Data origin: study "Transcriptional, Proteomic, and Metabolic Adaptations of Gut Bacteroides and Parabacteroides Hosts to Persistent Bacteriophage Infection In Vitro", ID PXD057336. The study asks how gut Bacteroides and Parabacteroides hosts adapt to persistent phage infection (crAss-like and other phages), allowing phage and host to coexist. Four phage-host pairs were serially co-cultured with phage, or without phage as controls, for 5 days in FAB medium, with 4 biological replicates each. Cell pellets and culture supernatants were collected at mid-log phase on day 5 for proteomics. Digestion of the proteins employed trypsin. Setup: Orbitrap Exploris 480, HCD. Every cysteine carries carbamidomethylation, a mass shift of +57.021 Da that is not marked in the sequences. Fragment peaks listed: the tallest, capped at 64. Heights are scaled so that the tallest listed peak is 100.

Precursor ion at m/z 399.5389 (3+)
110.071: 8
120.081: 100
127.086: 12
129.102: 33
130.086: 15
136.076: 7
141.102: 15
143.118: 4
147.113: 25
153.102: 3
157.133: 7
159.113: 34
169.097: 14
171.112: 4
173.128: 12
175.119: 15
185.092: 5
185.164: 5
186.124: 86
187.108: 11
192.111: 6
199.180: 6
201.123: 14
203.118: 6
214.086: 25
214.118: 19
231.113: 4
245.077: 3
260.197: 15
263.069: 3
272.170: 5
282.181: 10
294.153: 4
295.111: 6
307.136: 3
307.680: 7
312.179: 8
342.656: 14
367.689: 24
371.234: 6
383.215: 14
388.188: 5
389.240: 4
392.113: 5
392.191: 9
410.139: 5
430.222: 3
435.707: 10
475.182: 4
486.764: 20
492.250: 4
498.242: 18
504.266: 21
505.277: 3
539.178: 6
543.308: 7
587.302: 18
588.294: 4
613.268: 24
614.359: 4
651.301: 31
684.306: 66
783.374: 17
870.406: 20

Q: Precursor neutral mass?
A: With 1.00728 as the proton mass, (m/z − 1.00728) × 3 = 1195.595 Da.

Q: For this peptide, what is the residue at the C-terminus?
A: Arginine, written R.

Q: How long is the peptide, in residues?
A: Residue count: 11.

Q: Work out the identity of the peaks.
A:
175.119	y1 +R
312.179	y2 +H
383.215	y3 +A
192.111	y3^2
498.242	y4 +D
613.268	y5 +D
307.136	y5^2
684.306	y6 +A
342.656	y6^2
783.374	y7 +V
392.191	y7^2
870.406	y8 +S
435.707	y8^2
492.250	y9^2 +L
214.118	b2 +NV
186.124	a2
110.071	immonium H

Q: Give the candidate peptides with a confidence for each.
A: NVLSVADDAHR
Chance of being right: 99%

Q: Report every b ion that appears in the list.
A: b2.